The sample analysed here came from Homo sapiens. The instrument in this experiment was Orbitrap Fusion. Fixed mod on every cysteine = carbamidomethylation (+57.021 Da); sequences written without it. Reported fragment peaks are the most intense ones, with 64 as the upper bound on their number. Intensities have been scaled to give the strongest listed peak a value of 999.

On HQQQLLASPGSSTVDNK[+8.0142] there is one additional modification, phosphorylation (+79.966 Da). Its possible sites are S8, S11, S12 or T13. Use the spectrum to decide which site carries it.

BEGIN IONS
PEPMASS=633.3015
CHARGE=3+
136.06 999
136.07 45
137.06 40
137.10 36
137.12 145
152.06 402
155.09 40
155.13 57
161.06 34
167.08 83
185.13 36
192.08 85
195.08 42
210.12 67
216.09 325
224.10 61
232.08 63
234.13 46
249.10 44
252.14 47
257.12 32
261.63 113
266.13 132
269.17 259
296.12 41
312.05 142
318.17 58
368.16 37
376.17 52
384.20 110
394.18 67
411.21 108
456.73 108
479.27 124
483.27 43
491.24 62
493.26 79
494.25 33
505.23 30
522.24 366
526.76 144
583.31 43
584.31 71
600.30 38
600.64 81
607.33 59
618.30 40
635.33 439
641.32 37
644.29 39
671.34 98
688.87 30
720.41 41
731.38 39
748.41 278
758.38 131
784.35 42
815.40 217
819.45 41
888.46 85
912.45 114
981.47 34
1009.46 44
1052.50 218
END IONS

When tested against y9^2 at 456.73, y7 at 758.38 and y9 at 912.45, the placement at S8 holds and the placement at S11 does not. On the basis of y9^2 at 456.73, y7 at 758.38 and y9 at 912.45, the site that fits is S8, not S12. y9^2 at 456.73, y7 at 758.38 and y9 at 912.45 can be matched with the modification on S8, but not with it on T13. S8 is the modified position, so the peptide reads HQQQLLAS[+79.9663]PGSSTVDNK[+8.0142].

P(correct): 99%
Fragment ions: 155.13 is y1; 269.17 is y2; 384.20 is y3; 483.27 is y4; 584.31 is y5; 671.34 is y6; 758.38 is y7; 815.40 is y8; 912.45 is y9; 456.73 is y9^2; 266.13 is b2; 394.18 is b3; 522.24 is b4; 261.63 is b4^2; 635.33 is b5; 318.17 is b5^2; 748.41 is b6; 819.45 is b7; 137.12 is y1-H2O; 252.14 is y2-NH3; 981.47 is y10-H3PO4; 491.24 is y10-H3PO4^2; 1052.50 is y11-H3PO4; 526.76 is y11-H3PO4^2; 249.10 is b2-NH3; 376.17 is b3-H2O; 618.30 is b5-NH3; 731.38 is b6-NH3; 888.46 is b8-H3PO4; 493.26 is b9-H3PO4^2; 494.25 is a4; 607.33 is a5; 720.41 is a6; 600.64 is precursor-H3PO4^3; 185.13 is int LA; 257.12 is int QQ